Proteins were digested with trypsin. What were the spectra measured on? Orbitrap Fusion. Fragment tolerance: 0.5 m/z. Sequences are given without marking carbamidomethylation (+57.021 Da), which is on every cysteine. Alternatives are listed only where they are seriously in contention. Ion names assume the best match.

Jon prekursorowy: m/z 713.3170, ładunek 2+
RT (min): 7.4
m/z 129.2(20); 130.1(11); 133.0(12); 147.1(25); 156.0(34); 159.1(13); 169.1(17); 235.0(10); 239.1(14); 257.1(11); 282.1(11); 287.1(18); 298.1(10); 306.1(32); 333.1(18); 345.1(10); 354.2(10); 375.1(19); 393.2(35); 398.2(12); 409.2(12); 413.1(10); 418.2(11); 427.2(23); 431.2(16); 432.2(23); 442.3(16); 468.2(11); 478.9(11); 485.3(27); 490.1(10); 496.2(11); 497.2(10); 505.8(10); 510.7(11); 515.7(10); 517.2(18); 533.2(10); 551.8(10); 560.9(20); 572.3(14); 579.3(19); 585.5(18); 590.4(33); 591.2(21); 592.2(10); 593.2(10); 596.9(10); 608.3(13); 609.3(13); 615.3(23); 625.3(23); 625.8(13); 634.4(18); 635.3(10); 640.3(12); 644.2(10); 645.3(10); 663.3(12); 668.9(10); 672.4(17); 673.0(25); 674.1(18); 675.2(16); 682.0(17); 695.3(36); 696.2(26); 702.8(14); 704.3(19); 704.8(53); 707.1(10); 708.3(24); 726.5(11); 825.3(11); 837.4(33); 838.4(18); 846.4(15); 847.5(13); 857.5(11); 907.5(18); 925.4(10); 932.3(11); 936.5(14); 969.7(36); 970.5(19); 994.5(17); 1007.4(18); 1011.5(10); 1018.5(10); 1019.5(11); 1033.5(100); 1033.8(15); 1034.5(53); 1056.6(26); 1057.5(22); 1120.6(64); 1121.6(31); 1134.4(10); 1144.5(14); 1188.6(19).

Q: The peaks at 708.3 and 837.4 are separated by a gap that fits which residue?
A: Observed 129.1, residue mass 129.0, matched to glutamate (E).

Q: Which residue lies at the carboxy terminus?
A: K (lysine).

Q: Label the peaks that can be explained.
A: y1 at 147.1, b2 at 159.1, b3 at 306.1, y3 at 333.1, b4-H2O at 375.1, b4 at 393.2, y4 at 432.2, b5 at 490.1, y9 2+ at 517.2, y10 2+ at 560.9, y5 at 579.3, y11 2+ at 634.4, precursor-H2O 2+ at 704.3, y6 at 708.3, y7 at 837.4, y7 isotope at 838.4, y8 at 936.5, b9 at 994.5, y9 at 1033.5, y10 at 1120.6, y10 isotope at 1121.6

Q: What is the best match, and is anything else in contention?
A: TGM(ox)SPVEEM(ox)VGEK, 0.99

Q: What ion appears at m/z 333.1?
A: Ion y3 is the peak at m/z 333.1: the last 3 residues (GEK), charge 1+.

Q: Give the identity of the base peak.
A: At m/z 1033.5 the ion is y9, which denotes the last 9 residues (PVEEMVGEK), charge 1+.